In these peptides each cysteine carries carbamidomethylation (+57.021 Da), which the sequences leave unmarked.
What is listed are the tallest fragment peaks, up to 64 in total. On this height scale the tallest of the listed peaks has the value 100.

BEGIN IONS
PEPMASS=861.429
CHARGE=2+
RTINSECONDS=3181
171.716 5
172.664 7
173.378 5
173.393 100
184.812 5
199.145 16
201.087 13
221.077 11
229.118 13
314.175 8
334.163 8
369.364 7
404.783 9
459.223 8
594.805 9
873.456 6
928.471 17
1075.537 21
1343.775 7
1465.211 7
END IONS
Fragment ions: 1075.54 [b10+] | 928.47 [b9+] | 199.15 [b2+] | 221.08 [y2+] | 334.16 [y3+] | 314.18 [int LAE]
Proposed sequence: VVVSEGIDEFLAELDS (prob. 0.90)
Mods: none; Elemental formula: C76H120N16O29; Monoisotopic mass: 1720.8407 Da; Intensity explained: 29%; Backbone bonds with an ion: 5 of 15; Organism: Ferrimicrobium acidiphilum; Neutral mass: 1720.843 Da; Order taken from the database: V3-E9, L11-E13, D15-S16

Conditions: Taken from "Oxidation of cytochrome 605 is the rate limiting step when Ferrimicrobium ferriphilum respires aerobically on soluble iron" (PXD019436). organism=Ferrimicrobium acidiphilum DSM 19497. The proteins had been digested by trypsin. Recorded with HCD fragmentation (instrument: Orbitrap Fusion).